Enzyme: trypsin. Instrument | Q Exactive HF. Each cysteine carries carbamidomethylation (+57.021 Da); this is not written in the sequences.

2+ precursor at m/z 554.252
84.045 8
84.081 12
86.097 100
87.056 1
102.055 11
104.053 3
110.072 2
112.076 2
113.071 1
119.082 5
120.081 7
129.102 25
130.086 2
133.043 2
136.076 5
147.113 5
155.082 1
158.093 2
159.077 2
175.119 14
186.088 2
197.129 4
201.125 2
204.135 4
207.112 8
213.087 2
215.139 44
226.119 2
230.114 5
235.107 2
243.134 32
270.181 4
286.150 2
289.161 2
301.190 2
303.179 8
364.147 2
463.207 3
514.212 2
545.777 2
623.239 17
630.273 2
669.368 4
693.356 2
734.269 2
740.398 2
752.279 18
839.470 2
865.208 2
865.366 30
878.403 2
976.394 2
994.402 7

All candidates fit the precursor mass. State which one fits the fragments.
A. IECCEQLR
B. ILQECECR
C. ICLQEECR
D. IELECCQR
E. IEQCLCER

D fits best.

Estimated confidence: 99%
Labelled peaks: 84.045 immonium E-H2O | 86.097 immonium L/I | 102.055 immonium E | 133.043 immonium C(cam) | 158.093 y1-NH3 | 175.119 y1 | 215.139 a2 | 243.134 b2 | 286.150 y2-NH3 | 303.179 y2 | 463.207 y3 | 623.239 y4 | 734.269 y5-H2O | 752.279 y5 | 865.366 y6 | 976.394 y7-H2O | 994.402 y7